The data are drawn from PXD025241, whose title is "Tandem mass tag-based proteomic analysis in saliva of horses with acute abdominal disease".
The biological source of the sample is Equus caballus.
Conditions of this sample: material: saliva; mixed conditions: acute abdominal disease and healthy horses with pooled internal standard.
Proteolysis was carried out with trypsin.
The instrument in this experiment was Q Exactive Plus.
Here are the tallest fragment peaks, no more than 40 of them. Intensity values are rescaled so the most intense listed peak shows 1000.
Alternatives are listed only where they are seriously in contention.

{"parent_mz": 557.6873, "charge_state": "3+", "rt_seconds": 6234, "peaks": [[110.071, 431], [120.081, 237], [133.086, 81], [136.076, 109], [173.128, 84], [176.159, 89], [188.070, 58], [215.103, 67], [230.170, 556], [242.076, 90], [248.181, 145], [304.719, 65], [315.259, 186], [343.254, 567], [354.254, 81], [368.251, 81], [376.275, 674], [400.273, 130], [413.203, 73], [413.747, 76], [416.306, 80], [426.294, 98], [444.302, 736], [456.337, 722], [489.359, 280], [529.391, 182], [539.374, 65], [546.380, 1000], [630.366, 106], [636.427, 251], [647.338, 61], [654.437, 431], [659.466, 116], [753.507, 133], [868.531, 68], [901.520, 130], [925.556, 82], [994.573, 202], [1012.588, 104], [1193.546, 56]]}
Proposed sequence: [+229.1629]-ILPTVDGSLGLK[+229.1629] - 99%
Calculated monoisotopic mass: 1670.0384 Da | Mass error: +1.0 ppm | Bond coverage: 10 of 11 | Measured neutral mass: 1670.040 Da | Residues whose order the peaks leave open: P3-T4
Annotated peaks: {"376.28": "y1", "489.36": "y2", "546.38": "y3", "659.47": "y4", "343.25": "b1", "456.34": "b2", "654.44": "b4", "753.51": "b5", "868.53": "b6", "925.56": "b7", "1012.59": "b8", "901.52": "y7-NH3", "636.43": "b4-H2O", "994.57": "b8-H2O", "315.26": "a1", "215.10": "VD internal", "413.20": "PTVD internal", "230.17": "tag ion"}